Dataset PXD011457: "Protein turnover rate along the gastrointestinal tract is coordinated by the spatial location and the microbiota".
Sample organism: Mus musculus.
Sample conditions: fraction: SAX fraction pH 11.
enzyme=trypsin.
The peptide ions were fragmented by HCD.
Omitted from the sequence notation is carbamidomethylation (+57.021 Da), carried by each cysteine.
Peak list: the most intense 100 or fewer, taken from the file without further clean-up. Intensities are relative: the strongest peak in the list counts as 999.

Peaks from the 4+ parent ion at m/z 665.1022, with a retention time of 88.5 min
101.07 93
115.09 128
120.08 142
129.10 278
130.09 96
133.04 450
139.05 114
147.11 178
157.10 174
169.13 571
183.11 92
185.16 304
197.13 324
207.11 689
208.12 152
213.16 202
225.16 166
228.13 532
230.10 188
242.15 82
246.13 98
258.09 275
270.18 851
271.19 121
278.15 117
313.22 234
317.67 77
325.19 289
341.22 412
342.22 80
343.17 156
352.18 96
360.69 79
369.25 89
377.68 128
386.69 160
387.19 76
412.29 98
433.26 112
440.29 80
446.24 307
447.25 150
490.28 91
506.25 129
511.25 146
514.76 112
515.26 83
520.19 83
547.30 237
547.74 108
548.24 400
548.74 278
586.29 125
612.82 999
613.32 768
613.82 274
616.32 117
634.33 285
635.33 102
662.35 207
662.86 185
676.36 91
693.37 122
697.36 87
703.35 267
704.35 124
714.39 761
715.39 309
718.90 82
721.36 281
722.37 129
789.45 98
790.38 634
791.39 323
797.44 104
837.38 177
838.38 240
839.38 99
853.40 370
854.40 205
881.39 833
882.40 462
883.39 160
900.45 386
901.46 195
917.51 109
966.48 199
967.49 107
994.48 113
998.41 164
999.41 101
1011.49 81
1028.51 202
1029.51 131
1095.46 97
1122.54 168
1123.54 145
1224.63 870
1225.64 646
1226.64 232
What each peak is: y11++ at 612.82, y11+ at 1224.63, int. GVL at 270.18, b8+ at 881.39, y11++ M+1 at 613.32, y6+ at 714.39, y11+ M+1 at 1225.64, int. LGG at 228.13, b8+ M+1 at 882.40, imm(C(cam)) at 133.04, int. IAGV at 341.22, y8+ at 900.45, a8+ at 853.40, y6+ M+1 at 715.39, int. PVQ at 325.19, b6+ at 634.33, b7+ at 721.36, y1-H2O+ at 129.10, y11++ M+2 at 613.82, b7-H2O+ at 703.35, b5+ at 547.30, y11+ M+2 at 1226.64, y12++ at 662.35, a8+ M+1 at 854.40, y9+ at 1028.51, a9+ at 966.48, y8+ M+1 at 901.46, y12++ M+1 at 662.86, y1+ at 147.11, b11+ at 1122.54, b8+ M+2 at 883.39, int. PVQGE at 511.25, b11+ M+1 at 1123.54, y9+ M+1 at 1029.51, b7+ M+1 at 722.37, y9-NH3++ at 506.25, b7-H2O+ M+1 at 704.35, a7+ at 693.37, int. GVL M+1 at 271.19, b6-H2O+ at 616.32, b9+ at 994.48, y9++ at 514.76, b3+ at 433.26, a9+ M+1 at 967.49, b6+ M+1 at 635.33, y1-NH3+ at 130.09, b7-H2O++ at 352.18, imm(Q) at 101.07, b4+ at 490.28, int. GVLV at 369.25, y6-NH3+ at 697.36, y9++ M+1 at 515.26, int. IAG at 242.15, y13++ at 718.90, y9-NH3+ at 1011.49, int. IAGV M+1 at 342.22, b6++ at 317.67
First choice: RYLGGSSCIAGVLVPVQGEPGRQEK, near certain
Modifications: only the fixed ones
Chemical formula: C114H189N35O36S
Monoisotopic mass: 2656.3755 Da
Mass error: +1.6 ppm
From protein: Epiplakin (Eppk1, Q8R0W0)
Observed mass: 2656.380 Da
Order not fixed by the main ion series: R1-L3, A10-G11, P15-V16, G18-E19, P20-E24